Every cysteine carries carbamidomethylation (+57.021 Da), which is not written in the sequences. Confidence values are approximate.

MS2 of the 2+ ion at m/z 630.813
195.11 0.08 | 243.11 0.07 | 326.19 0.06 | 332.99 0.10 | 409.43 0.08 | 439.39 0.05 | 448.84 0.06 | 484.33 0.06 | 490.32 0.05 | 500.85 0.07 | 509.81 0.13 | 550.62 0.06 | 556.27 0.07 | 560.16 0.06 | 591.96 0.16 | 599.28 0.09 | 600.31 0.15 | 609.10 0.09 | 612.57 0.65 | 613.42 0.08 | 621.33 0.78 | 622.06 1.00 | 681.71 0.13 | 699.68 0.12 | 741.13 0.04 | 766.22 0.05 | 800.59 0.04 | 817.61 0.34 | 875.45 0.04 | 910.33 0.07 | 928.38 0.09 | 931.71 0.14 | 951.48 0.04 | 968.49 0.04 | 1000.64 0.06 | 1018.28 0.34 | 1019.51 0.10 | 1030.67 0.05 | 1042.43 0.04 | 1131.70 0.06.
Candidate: VE[+14.0157]SGGPGTSAASAR (prob. 0.40)
Labelled peaks:
ion	m/z
y3	332.99
y9	817.61
y9++	409.43
y11	931.71
y12	1018.28
y12++	509.81
b2	243.11
b11	928.38
y12-H2O	1000.64
y12-H2O++	500.85
b11-H2O	910.33
precursor-H2O++	622.06

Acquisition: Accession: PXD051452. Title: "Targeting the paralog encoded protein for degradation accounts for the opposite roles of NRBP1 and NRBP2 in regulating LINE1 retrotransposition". This sample is of Homo sapiens origin. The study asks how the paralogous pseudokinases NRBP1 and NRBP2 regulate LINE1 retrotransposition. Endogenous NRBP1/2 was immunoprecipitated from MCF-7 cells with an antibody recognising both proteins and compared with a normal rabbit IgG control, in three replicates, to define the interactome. Conditions of this sample: strain: MCF-7; material: cells; extract: immunoprecipitate, in-gel trypsin digest. The proteins underwent trypsin digestion. The fragment scans are low resolution (about ±0.5 m/z).